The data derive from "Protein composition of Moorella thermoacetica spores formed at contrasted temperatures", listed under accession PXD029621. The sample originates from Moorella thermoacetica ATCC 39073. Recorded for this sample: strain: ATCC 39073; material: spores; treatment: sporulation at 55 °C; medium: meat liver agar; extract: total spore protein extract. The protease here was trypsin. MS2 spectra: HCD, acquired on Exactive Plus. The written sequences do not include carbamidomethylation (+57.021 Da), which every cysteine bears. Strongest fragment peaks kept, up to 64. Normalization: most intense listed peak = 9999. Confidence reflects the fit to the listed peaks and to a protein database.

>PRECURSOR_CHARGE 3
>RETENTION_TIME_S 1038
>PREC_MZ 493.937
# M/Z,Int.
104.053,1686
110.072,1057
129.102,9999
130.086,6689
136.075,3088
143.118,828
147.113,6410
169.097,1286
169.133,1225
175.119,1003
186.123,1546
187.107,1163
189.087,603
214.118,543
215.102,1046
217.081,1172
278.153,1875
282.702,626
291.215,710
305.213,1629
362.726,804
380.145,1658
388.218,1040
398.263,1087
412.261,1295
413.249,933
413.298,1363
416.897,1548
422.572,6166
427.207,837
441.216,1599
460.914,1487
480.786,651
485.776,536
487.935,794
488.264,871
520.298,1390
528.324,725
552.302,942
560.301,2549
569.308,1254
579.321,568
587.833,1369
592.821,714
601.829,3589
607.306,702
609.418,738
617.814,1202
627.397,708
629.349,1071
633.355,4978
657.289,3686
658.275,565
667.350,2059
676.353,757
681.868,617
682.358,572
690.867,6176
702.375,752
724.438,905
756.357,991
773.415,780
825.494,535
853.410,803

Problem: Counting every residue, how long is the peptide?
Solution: Its length is 12 residues.

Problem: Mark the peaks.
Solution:
- 129.102: y1-H2O
- 130.086: y1-NH3
- 147.113: y1
- 690.867: y11++
- 422.572: y10+++
- 633.355: y10++
- 657.289: y5
- 601.829: b10++
- 136.075: imm Y
- 560.301: y9-H2O++
- 667.350: b11++
- 278.153: y2
- 104.053: imm M
- 380.145: int SEY
- 441.216: y3
- 460.914: y11+++
- 520.298: b9++
- 413.298: int KRK
- 412.261: b7++
- 569.308: y9++
- 217.081: int SE
- 187.107: a2
- 215.102: b2
- 756.357: y6
- 724.438: b6
- 488.264: p-NH3+++
- 427.207: y7++
- 362.726: b6++
- 853.410: y7
- 487.935: p-H2O+++
- 528.324: int DKRK
- 592.821: b10-H2O++
- 627.397: b5
- 681.868: y11-H2O++
- 189.087: int SE-CO
- 682.358: y11-NH3++

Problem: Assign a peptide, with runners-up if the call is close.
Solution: VDKRKPVSEYMK
Estimated confidence: 0.99
Could also be: -